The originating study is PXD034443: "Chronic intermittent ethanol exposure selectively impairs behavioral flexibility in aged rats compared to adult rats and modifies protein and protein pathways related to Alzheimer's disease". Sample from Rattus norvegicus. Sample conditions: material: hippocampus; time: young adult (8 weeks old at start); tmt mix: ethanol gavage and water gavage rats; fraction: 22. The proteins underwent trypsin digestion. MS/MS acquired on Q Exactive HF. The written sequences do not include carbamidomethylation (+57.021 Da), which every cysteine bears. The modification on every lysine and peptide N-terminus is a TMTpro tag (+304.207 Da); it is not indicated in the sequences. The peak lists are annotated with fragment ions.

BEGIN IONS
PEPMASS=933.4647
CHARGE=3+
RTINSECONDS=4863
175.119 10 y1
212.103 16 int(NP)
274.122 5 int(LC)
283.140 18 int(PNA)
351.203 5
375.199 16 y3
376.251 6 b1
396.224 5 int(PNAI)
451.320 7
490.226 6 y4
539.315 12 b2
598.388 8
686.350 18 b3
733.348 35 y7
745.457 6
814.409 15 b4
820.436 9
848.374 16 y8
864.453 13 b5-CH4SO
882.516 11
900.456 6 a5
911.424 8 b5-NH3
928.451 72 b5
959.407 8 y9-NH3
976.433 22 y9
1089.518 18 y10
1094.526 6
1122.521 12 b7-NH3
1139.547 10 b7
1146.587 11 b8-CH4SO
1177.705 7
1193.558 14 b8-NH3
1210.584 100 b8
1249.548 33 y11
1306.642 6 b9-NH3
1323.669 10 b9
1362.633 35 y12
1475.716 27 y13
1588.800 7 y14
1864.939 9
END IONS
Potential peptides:
#1 AYM(ox)QNPNAIILCIQDGSVDAER 0.99
Modified residues: oxidation on M3 | Matched intensity: 90% | Cleavages seen: 17 of 21 | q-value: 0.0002 | Protein: Dynamin-like GTPase OPA1, mitochondrial (Opa1, Q2TA68) | Protein positions: 424-445 | Observed mass: 2797.372 Da | Residues the ladder does not order: P6-N7, G16-V18, A20-E21